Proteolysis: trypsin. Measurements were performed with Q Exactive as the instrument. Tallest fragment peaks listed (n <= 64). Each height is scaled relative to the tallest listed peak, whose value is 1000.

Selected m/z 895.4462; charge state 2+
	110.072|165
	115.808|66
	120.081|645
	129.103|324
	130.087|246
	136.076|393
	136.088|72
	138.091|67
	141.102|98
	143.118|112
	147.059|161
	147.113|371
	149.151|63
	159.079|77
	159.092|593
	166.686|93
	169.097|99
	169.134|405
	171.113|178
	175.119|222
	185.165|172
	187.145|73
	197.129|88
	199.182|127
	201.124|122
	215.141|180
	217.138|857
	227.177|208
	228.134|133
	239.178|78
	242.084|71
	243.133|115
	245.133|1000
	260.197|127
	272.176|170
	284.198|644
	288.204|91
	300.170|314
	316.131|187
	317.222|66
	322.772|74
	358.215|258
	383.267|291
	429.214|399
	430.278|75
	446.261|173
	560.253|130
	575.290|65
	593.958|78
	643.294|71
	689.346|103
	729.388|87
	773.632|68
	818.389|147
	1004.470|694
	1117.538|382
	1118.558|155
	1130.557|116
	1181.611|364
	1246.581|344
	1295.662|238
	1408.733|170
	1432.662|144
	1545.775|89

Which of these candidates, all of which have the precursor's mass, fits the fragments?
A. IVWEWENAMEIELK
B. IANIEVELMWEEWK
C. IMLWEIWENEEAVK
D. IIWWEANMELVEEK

Which one? C, IMLWEIWENEEAVK. Per candidate, the matched b and y ions number 2 for A, 1 for B, 12 for C and 2 for D.

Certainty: 99%
Peak assignments:
mz,ion
245.133,b2
217.138,a2
1004.470,y8
159.092,immonium W
429.214,int. LWE
1117.538,y9
147.113,y1
1246.581,y10
129.103,y1-H2O
358.215,b3
130.087,y1-NH3
446.261,y4
818.389,y7
1432.662,y11
560.253,int. MLWE
689.346,y6
1545.775,y12
317.222,y3